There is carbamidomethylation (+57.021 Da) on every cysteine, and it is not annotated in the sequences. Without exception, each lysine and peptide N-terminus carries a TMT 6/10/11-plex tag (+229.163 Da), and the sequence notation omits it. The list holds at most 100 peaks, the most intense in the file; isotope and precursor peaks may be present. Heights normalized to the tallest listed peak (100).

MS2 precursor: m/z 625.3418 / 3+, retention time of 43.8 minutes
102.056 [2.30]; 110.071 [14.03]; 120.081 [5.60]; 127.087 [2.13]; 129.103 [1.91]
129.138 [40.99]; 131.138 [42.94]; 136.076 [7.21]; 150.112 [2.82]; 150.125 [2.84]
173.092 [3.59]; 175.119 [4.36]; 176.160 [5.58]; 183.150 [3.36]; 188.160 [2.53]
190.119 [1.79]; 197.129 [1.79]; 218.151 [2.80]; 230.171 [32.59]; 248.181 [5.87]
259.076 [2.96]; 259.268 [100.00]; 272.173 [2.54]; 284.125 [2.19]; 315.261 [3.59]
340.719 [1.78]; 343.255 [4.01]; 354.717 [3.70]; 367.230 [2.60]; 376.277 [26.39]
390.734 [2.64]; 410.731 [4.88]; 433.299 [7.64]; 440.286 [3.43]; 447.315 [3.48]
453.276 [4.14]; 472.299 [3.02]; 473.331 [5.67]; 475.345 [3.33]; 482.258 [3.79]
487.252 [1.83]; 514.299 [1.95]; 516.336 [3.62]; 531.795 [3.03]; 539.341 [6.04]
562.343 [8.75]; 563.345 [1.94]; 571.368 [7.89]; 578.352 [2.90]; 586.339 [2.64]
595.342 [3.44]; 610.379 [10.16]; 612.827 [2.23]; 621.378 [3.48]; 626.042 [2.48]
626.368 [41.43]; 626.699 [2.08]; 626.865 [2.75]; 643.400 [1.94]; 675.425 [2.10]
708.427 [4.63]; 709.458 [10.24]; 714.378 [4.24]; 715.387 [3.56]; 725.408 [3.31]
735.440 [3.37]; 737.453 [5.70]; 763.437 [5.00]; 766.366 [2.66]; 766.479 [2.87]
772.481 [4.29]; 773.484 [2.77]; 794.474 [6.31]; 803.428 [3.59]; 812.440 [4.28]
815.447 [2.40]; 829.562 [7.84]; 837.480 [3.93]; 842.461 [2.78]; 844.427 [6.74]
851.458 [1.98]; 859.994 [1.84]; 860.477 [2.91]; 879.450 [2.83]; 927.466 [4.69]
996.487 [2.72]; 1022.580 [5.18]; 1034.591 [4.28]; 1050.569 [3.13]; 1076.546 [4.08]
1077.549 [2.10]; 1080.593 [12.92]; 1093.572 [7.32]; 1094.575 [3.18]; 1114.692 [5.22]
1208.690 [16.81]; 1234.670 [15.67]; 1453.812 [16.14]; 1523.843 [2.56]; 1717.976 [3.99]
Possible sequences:
* HFAEETSAPLEGK 90%
Mods: only the fixed ones
Formula: C78[13C]8H134N18[15N]2O26
Monoisotopic mass: 1872.9987 Da
Precursor mass error: +2.6 ppm
Precursor neutral mass: 1873.004 Da
Stretches of unproven order: A3-E4, E5-A8
Labelled peaks:
immonium E: 102.056
immonium H: 110.071
immonium F: 120.081
tag reporter: 129.138
tag reporter: 131.138
cleaved tag: 230.171
b1: 367.230
y1: 376.277
y2: 433.299
b2: 514.299
y3: 562.343
y3 13C: 563.345
y4: 675.425
b4: 714.378
b4 13C: 715.387
y5: 772.481
y5 13C: 773.484

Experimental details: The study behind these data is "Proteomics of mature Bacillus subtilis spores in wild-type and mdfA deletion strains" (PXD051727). The sample was prepared from Bacillus subtilis PY79. Sample details: strain: PY79; material: mature spores; extract: high pH reversed-phase peptide fraction; fraction: 3. Proteins were proteolysed with trypsin. The data come from Orbitrap Fusion.